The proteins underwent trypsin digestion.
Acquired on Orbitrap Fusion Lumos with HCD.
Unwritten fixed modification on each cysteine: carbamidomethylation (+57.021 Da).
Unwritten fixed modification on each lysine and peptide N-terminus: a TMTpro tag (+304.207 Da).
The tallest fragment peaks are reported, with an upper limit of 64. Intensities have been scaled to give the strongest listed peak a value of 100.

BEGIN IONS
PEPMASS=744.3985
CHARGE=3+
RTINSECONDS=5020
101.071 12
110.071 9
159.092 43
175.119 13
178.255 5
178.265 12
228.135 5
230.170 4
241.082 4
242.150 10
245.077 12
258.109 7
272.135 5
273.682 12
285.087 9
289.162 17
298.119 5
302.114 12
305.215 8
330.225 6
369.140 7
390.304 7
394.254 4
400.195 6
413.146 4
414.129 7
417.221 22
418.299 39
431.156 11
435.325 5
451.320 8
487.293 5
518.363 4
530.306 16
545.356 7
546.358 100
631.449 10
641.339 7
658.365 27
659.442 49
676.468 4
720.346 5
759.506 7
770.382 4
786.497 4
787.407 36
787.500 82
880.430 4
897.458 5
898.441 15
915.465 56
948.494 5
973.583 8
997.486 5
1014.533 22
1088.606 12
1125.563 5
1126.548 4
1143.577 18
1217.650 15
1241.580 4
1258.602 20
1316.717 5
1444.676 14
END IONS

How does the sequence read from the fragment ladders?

The precursor, m/z 744.3985 with charge state 3+, has neutral mass 2230.174 Da.

y ladder, starting at 19.018 for water plus a proton, read from the C-terminus:
y1 175.119: +156.101 = R
y2 289.162: +114.043 = N
y3 417.221: +128.059 = Q
y4 530.306: +113.085 = L/I
y5 658.365: +128.059 = Q
y6 787.407: +129.042 = E
y7 915.465: +128.058 = Q
y8 1014.533: +99.068 = V
y9 1143.577: +129.044 = E
y10 1258.602: +115.025 = D
y11 1444.676: +186.074 = W
From the final y ion to the full peptide (MH+): 786.50 = residues left unassigned

b series (read from the N-terminus; start 1.007, a proton):
b1 418.299: +417.292 = L/I with the terminal +304.21
b2 546.358: +128.059 = Q
b3 659.442: +113.084 = L/I
b4 787.500: +128.058 = Q
b5 973.583: +186.083 = W
b6 1088.606: +115.023 = D
b7 1217.650: +129.044 = E
b8 1316.717: +99.067 = V

The spectrum matches IQIQWDEVQEQLQNR, whose calculated mass is 2230.167 Da. The ladders do not distinguish L from I.

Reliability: 99%
Identified fragments:
546.358 → b2
787.500 → b4
915.465 → y7
659.442 → b3
159.092 → immonium W
418.299 → b1
787.407 → y6
658.365 → y5
1014.533 → y8
417.221 → y3
1258.602 → y10
1143.577 → y9
289.162 → y2
530.306 → y4
898.441 → y7-17
1217.650 → b7
1444.676 → y11
175.119 → y1
245.077 → int(DE)
1088.606 → b6
302.114 → int(WD)
101.071 → immonium Q
431.156 → int(WDE)
242.150 → int(QI)
631.449 → a3
305.215 → tag ion
973.583 → b5
390.304 → a1
759.506 → a4
258.109 → int(QE)
641.339 → y5-17
400.195 → y3-17
272.135 → y2-17
897.458 → y7-18
1125.563 → y9-18
1316.717 → b8
228.135 → int(VQ)
518.363 → a2
770.382 → y6-17
413.146 → int(WDE-18)
1126.548 → y9-17
1241.580 → y10-17